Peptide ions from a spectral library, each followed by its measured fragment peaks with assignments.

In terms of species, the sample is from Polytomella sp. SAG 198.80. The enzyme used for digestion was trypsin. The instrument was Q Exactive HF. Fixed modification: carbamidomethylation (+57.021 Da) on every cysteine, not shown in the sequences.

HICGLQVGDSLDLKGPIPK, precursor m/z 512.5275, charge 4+
- 120.080 (9)
- 129.102 (12) (y1-H2O)
- 147.112 (9) (y1)
- 159.090 (11)
- 183.148 (13)
- 199.179 (9)
- 235.119 (12)
- 244.164 (24) (y2)
- 366.154 (9)
- 403.230 (19)
- 439.215 (17)
- 444.166 (9)
- 468.200 (55) (b4)
- 474.264 (47)
- 502.261 (12)
- 505.716 (9)
- 534.326 (9) (y10 2+)
- 541.234 (10)
- 551.264 (19)
- 553.289 (22) (a5)
- 562.258 (12)
- 567.311 (19)
- 581.282 (44) (b5)
- 587.345 (23)
- 598.305 (10)
- 620.347 (13) (y12 2+)
- 631.371 (20)
- 655.296 (67)
- 683.312 (12)
- 691.314 (13)
- 702.373 (74)
- 709.343 (34) (b6)
- 711.842 (19)
- 730.440 (14)
- 752.493 (16) (y7)
- 800.451 (16)
- 817.471 (100)
- 867.520 (26) (y8)
- 930.553 (29)
- 996.525 (25)
Est. probability: 0.99

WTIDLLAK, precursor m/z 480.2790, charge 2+
- 129.102 (12) (y1-H2O)
- 130.064 (18)
- 132.080 (16)
- 136.075 (9)
- 147.112 (13) (y1)
- 159.091 (56) (imm(W))
- 170.059 (25)
- 175.118 (9)
- 197.127 (9)
- 215.126 (17)
- 218.149 (28) (y2)
- 229.116 (12) (internal ID)
- 271.104 (11)
- 330.164 (39) (internal TID)
- 331.232 (27) (y3)
- 342.200 (49) (internal IDL)
- 373.185 (12)
- 413.237 (12) (internal DLLA)
- 415.252 (10)
- 425.236 (12)
- 444.315 (50) (y4)
- 462.933 (13)
- 464.911 (9)
- 471.224 (22)
- 482.922 (14)
- 483.253 (9)
- 499.210 (30)
- 503.290 (16)
- 540.769 (11)
- 559.342 (68) (y5)
- 567.774 (10)
- 584.306 (44)
- 604.336 (14)
- 612.296 (17)
- 633.275 (9)
- 657.361 (11)
- 672.425 (88) (y6)
- 675.377 (22)
- 773.469 (100) (y7)
- 783.460 (15)
Est. probability: 0.99

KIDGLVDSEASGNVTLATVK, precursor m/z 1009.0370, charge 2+
- 110.071 (1)
- 110.732 (1)
- 120.080 (1)
- 129.101 (10) (y1-H2O)
- 130.086 (2) (y1-NH3)
- 136.075 (4)
- 147.112 (4) (y1)
- 175.118 (13)
- 197.163 (2)
- 199.106 (3)
- 201.123 (3)
- 202.901 (2)
- 210.025 (4)
- 216.097 (3) (internal ASG)
- 246.181 (3) (y2)
- 249.158 (3)
- 279.097 (4)
- 286.139 (9) (internal IDG)
- 297.527 (3)
- 303.175 (6)
- 303.908 (6)
- 347.227 (9) (y3)
- 357.211 (12) (b3)
- 385.201 (6)
- 418.265 (15) (y4)
- 499.320 (15) (a5)
- 527.314 (19) (b5)
- 531.340 (10) (y5)
- 626.388 (23) (b6)
- 632.390 (26) (y6)
- 693.340 (20) (b14 2+)
- 726.358 (13)
- 741.411 (35) (b7)
- 743.874 (21) (b15 2+)
- 894.465 (100)
- 944.471 (42)
- 991.470 (86)
Est. probability: 0.99

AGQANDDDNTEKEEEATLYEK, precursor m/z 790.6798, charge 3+
- 101.071 (6) (a2)
- 136.076 (5) (imm(Y))
- 147.113 (7) (y1)
- 185.092 (5)
- 186.087 (7) (internal GQ)
- 257.125 (20) (b3)
- 258.147 (9) (y2-H2O)
- 276.155 (9) (y2)
- 332.193 (10)
- 380.157 (5)
- 439.217 (37) (y3)
- 445.277 (12)
- 524.196 (5)
- 552.303 (9) (y4)
- 560.301 (11)
- 582.246 (7)
- 589.310 (6)
- 615.780 (5)
- 620.808 (7)
- 653.351 (13) (y5)
- 656.304 (6)
- 724.376 (37) (y6)
- 741.980 (9)
- 757.372 (17)
- 772.367 (20)
- 849.882 (23) (y14 2+)
- 853.418 (35) (y7)
- 870.391 (25)
- 907.406 (46) (y15 2+)
- 956.409 (14) (y16-NH3 2+)
- 964.913 (68) (y16 2+)
- 971.441 (47)
- 982.463 (53) (y8)
- 1021.931 (57) (y17 2+)
- 1036.488 (14)
- 1048.946 (22) (y18-NH3 2+)
- 1057.447 (100) (y18 2+)
- 1093.502 (17) (y9-H2O)
- 1111.506 (67) (y9)
- 1239.596 (41) (y10)
Est. probability: 0.99